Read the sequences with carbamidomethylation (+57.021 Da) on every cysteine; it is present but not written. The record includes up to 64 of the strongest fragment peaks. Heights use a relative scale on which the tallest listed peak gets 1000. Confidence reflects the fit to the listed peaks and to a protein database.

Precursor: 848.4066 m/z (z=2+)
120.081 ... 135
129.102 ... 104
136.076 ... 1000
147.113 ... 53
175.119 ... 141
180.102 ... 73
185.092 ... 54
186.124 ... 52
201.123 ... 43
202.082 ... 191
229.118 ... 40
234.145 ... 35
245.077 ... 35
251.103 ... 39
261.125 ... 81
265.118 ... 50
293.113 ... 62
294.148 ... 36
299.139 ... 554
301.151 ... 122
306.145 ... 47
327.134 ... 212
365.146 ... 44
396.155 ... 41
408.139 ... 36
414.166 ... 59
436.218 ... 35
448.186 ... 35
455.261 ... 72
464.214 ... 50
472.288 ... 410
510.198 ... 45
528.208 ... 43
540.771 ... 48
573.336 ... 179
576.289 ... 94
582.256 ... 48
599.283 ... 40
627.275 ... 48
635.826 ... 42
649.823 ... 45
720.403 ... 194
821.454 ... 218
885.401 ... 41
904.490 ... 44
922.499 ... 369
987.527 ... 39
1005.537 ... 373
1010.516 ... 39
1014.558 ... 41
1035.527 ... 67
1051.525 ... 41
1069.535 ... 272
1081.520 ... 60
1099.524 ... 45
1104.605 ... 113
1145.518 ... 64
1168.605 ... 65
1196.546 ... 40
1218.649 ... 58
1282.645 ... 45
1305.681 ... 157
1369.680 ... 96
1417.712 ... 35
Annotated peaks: imm. Y = 136.08, a2 = 299.14, y4 = 472.29, y9-CH4SO = 1005.54, y8 = 922.50, y9 = 1069.54, y7 = 821.45, b2 = 327.13, y6 = 720.40, internal SN = 202.08, y5 = 573.34, y12-CH4SO = 1305.68, y1 = 175.12, imm. F = 120.08, internal SNV = 301.15, y10-CH4SO = 1104.61, y12 = 1369.68, y10-NH3^2 = 576.29, y4-NH3 = 455.26, y10 = 1168.61, b3 = 414.17, y11-CH4SO = 1218.65, internal PS = 185.09, internal YSNV = 464.21, b5 = 627.28, b4-H2O = 510.20, y11 = 1282.65, y8-H2O = 904.49, internal YSN = 365.15, internal SL = 201.12, b4 = 528.21, y9-H2O = 1051.53, b3-H2O = 396.16, a5 = 599.28, internal YS = 251.10, internal SNVM[Oxidation] = 448.19
What it could be:
* YYSNVM[Oxidation]TTFTPSLR, very high
Modified residues: oxidation on M6
Monoisotopic mass: 1694.7974 Da
Precursor error: +0.7 ppm
Source protein: Flavorubredoxin (SAMN05660923_02885, A0A1H3EFA0)
Organism: Tepidimicrobium xylanilyticum
Observed mass: 1694.799 Da
Residues the ladder does not order: P11-L13

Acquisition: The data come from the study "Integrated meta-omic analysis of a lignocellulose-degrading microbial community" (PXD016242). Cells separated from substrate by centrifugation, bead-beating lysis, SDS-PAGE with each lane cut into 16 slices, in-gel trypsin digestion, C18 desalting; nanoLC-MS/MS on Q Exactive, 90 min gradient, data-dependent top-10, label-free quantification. Sample conditions: organism: SEM1b microbial consortium (Ruminiclostridium thermocellum, Coprothermobacter proteolyticus, Methanothermobacter thermautotrophicus and others); material: cells from culture; medium: spruce cellulose medium; time: 23 h. Protein digestion was performed with trypsin. Acquired on Q Exactive with HCD.